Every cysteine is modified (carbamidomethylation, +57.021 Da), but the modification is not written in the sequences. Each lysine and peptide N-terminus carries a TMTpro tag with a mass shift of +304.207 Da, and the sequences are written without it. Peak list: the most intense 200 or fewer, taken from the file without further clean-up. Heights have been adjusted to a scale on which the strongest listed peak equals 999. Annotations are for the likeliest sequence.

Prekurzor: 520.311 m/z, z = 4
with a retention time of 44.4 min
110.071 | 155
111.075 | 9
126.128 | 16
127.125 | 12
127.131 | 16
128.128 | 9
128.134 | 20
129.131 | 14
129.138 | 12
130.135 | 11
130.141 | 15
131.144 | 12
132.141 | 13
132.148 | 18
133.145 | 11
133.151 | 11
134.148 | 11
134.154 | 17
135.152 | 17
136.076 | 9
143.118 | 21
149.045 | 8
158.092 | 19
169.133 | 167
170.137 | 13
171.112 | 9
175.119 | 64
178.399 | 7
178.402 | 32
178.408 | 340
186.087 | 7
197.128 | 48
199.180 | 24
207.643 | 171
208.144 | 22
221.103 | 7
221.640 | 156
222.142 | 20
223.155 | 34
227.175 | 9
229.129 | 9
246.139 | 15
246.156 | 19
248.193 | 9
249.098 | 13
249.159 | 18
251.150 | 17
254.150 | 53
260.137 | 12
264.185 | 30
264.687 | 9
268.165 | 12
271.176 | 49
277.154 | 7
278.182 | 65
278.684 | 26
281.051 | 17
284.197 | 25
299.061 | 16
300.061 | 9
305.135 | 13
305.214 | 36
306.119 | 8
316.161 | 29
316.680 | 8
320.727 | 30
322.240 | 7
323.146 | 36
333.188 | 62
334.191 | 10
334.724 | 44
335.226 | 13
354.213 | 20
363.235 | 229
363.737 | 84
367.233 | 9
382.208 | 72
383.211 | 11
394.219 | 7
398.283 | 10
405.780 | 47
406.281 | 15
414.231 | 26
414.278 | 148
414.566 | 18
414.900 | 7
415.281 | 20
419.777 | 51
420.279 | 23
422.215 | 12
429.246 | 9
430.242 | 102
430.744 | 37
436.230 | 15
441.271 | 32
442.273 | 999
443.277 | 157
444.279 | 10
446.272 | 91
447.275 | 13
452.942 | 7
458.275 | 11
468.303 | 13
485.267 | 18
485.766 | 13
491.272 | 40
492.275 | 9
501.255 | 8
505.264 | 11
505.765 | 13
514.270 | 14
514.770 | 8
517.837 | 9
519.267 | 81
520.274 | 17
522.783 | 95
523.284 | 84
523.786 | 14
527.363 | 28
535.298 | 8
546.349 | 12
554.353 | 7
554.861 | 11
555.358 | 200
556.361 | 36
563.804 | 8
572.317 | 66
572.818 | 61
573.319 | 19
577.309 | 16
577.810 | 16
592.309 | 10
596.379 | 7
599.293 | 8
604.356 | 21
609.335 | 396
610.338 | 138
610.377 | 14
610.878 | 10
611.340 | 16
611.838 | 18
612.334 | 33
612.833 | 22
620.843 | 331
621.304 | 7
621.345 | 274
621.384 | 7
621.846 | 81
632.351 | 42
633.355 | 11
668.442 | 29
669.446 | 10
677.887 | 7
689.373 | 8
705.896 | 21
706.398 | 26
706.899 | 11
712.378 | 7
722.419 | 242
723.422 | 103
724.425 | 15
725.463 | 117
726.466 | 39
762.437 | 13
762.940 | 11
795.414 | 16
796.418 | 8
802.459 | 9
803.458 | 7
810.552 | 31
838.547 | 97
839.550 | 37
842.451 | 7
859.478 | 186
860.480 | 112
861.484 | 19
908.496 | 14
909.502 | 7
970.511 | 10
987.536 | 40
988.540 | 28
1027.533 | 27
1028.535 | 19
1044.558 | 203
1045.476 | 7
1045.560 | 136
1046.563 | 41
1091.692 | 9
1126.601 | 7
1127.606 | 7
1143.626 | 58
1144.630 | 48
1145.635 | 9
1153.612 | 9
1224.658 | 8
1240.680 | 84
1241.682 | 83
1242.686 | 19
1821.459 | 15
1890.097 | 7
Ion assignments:
- y1, 175.119
- y2, 246.156
- y3, 333.188
- y4, 446.272
- y5, 609.335
- y6, 722.419
- y7, 859.478
- y7(2+), 430.242
- y8, 987.536
- y9, 1044.558
- y9(2+), 522.783
- y10, 1143.626
- y10(2+), 572.317
- y11, 1240.680
- y11(2+), 620.843
- y11(3+), 414.231
- y13(2+), 705.896
- y14(2+), 762.437
- b1, 442.273
- b1(2+), 221.640
- b2, 555.358
- b2(2+), 278.182
- b3, 668.442
- b3(2+), 334.724
- b4, 725.463
- b4(2+), 363.235
- b5, 838.547
- b5(2+), 419.777
- b6(2+), 468.303
- b7(2+), 517.837
- b8, 1091.692
- b8(2+), 546.349
- b9(2+), 610.377
- b10(3+), 452.942
- y1-NH3, 158.092
- y2-NH3, 229.129
- y3-NH3, 316.161
- y4-NH3, 429.246
- y5-NH3, 592.309
- y7-NH3, 842.451
- y8-NH3, 970.511
- y8-H2O(2+), 485.267
- y9-NH3, 1027.533
- y9-NH3(2+), 514.270
- y10-NH3, 1126.601
- y10-NH3(2+), 563.804
- y11-H2O(2+), 611.838
- y11-NH3(2+), 612.334
- a1, 414.278
- a2, 527.363
- a5, 810.552
- internal-LG-CO, 143.118
- internal-PV-CO, 169.133
- internal-LG, 171.112
- internal-GQ, 186.087
- internal-PV, 197.128
- internal-IL-CO, 199.180
- internal-HI-CO, 223.155
- internal-IL, 227.175
- internal-IY-CO, 249.159
- internal-HI, 251.150
- internal-PVG, 254.150
- internal-GLP, 268.165
- internal-IY, 277.154
- internal-ILG, 284.197
- internal-GQH, 323.146
- internal-GLPV, 367.233
- internal-PVGQ, 382.208
- internal-VGQH, 422.215
- internal-GQHI, 436.230
- internal-PVGQH, 519.267
- internal-PVGQHI, 632.351
- Imm-H, 110.071
- Imm-Y, 136.076
- intact tag, 305.214
- tag reporter, 126.128
- tag reporter, 127.125
- tag reporter, 127.131
- tag reporter, 128.128
- tag reporter, 128.134
- tag reporter, 129.131
- tag reporter, 129.138
- tag reporter, 130.135
- tag reporter, 130.141
- tag reporter, 131.144
- tag reporter, 132.141
- tag reporter, 132.148
- tag reporter, 133.145
- tag reporter, 133.151
- tag reporter, 134.148
- tag reporter, 134.154
- tag reporter, 135.152
- Imm-H iso1, 111.075
- internal-PV-CO iso1, 170.137
- b1(2+) iso1, 222.142
- b2(2+) iso1, 278.684
- y3 iso1, 334.191
- b3(2+) iso1, 335.226
- b4(2+) iso1, 363.737
- internal-PVGQ iso1, 383.211
- y11(3+) iso1, 414.566
- y11(3+) iso2, 414.900
- a1 iso1, 415.281
- b5(2+) iso1, 420.279
- y7(2+) iso1, 430.744
- b1 iso1, 443.277
- b1 iso2, 444.279
- y4 iso1, 447.275
- y8-H2O(2+) iso1, 485.766
- y9-NH3(2+) iso1, 514.770
- internal-PVGQH iso1, 520.274
- y9(2+) iso1, 523.284
- y9(2+) iso2, 523.786
- b2 iso1, 556.361
- y10(2+) iso1, 572.818
- y10(2+) iso2, 573.319
- y5 iso1, 610.338
- b9(2+) iso1, 610.878
- y5 iso2, 611.340
- y11-NH3(2+) iso1, 612.833
- y11(2+) iso1, 621.345
- y11(2+) iso2, 621.846
- internal-PVGQHI iso1, 633.355
- b3 iso1, 669.446
- y13(2+) iso1, 706.398
- y13(2+) iso2, 706.899
- y6 iso1, 723.422
- y6 iso2, 724.425
- b4 iso1, 726.466
- y14(2+) iso1, 762.940
- b5 iso1, 839.550
- y7 iso1, 860.480
- y7 iso2, 861.484
- y8 iso1, 988.540
- y9-NH3 iso1, 1028.535
- y9 iso1, 1045.560
- y9 iso2, 1046.563
- y10-NH3 iso1, 1127.606
- y10 iso1, 1144.630
- y10 iso2, 1145.635
- y11 iso1, 1241.682
- y11 iso2, 1242.686
Best candidate: HILGLPVGQHIYLSAR
Certainty: 99%
Also possible: -
Mods: only the fixed ones; Cleavages seen: 15 of 15; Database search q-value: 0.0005; Taxon: Homo sapiens; Observed mass: 2077.215 Da; Order not fixed by the main ion series: none

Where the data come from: The material is from Homo sapiens. The proteins underwent trypsin digestion. Instrument: Orbitrap Fusion Lumos; fragmentation: HCD.